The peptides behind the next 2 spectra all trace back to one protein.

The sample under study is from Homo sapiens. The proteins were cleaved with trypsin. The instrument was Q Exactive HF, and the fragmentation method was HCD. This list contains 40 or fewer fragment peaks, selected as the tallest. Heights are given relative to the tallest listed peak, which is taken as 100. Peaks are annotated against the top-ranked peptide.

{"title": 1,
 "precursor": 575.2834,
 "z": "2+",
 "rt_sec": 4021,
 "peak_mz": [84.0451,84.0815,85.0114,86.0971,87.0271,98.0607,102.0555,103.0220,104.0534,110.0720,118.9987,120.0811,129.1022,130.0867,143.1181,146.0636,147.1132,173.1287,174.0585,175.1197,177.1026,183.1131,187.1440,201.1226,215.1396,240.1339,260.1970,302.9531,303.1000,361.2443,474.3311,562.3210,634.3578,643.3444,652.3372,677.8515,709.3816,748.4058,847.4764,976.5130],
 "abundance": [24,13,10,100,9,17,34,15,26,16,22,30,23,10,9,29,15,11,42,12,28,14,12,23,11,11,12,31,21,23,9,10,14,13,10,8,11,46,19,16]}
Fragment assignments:
y1 +K: 147.1132
y2 +L: 260.1970
y3 +T: 361.2443
y4 +L: 474.3311
y5 +C[Carbamidomethyl]: 634.3578
y6 +N: 748.4058
y7 +V: 847.4764
y8 +E: 976.5130
b1 +[Acetyl]-M: 174.0585
b2 +E: 303.1000
y1-H2O: 129.1022
y1-NH3: 130.0867
a1: 146.0636
internal LT-CO: 187.1440
internal LT: 215.1396
Imm-E-H2O: 84.0451
Imm-K-NH3: 84.0815
Imm-L/I: 86.0971
Imm-E: 102.0555
Imm-M: 104.0534
Likeliest peptide: [Acetyl]-MEVNC[Carbamidomethyl]LTLK [0.99]

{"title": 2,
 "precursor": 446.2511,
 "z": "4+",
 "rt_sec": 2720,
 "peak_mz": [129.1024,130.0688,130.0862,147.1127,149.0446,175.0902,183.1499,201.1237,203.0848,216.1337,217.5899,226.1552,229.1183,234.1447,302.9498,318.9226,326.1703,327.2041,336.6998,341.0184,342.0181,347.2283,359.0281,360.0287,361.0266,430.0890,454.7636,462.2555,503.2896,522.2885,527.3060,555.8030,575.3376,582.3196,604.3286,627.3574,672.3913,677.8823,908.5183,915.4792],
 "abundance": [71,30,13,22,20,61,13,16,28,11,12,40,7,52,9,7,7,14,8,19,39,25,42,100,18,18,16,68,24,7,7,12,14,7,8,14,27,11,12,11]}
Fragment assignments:
y1 +K: 147.1127
y2 +S: 234.1447
y3 +L: 347.2283
y4 +D: 462.2555
y5 +I: 575.3376
y6 +P: 672.3913
y6 2+: 336.6998
y8 +NE: 915.4792
y9 2+ +K: 522.2885
y11 2+ +PI: 627.3574
y12 2+ +T: 677.8823
y14 3+ +PK: 527.3060
b2 +MA: 203.0848
b10 2+: 555.8030
b11 2+ +P: 604.3286
y1-H2O: 129.1024
y1-NH3: 130.0862
y2-H2O: 216.1337
a2: 175.0902
internal LS: 201.1237
internal PK: 226.1552
internal ID: 229.1183
internal PID: 326.1703
internal PKT: 327.2041
internal PIKNE: 582.3196
Likeliest peptide: MAPKTPIKNEPIDLSK [0.99]

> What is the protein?
Transcription factor E2F7 (E2F7, Q96AV8).

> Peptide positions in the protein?
MEVNCLTLK (1-9), MAPKTPIKNEPIDLSK (41-56).

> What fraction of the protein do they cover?
Out of 911 residues, 25; that is 3%.